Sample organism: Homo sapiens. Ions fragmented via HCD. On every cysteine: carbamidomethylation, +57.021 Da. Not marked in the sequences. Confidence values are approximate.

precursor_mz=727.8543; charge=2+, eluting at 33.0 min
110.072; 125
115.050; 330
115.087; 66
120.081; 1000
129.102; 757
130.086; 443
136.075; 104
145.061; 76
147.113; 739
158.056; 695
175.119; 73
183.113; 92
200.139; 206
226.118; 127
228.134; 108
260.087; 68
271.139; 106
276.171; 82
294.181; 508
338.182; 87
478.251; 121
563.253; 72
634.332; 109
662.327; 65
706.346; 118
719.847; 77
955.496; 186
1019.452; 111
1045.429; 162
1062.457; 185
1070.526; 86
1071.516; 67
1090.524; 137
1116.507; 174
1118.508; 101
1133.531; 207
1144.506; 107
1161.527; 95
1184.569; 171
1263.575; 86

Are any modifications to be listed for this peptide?
Yes, the peptide has carbamylation on the N-terminus.

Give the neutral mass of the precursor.
(m/z − 1.00728) × 2 = 1453.694 Da.

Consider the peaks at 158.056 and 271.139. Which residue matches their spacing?
Taking the difference yields 113.083, in agreement with leucine or isoleucine (L/I), residue mass 113.084.

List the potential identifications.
{"[+43.0058]-NLNDYRENVFK": "99%"}

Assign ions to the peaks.
y1 = 147.113 | y2 = 294.181 | y7 = 955.496 | y7++ = 478.251 | y8 = 1070.526 | y9 = 1184.569 | b1 = 158.056 | b2 = 271.139 | b8 = 1062.457 | b9 = 1161.527 | y1-H2O = 129.102 | y1-NH3 = 130.086 | y2-H2O = 276.171 | b8-NH3 = 1045.429 | b9-NH3 = 1144.506 | a9 = 1133.531 | int(LN-CO) = 200.139 | int(LN) = 228.134 | int(YREN) = 563.253 | immonium F = 120.081 | immonium Y = 136.075

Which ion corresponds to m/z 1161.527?
m/z 1161.527 represents b9, namely the first 9 residues (NLNDYRENV), charge 1+.

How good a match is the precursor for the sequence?
That is an error of -0.6 ppm, since the calculated m/z is 727.8548.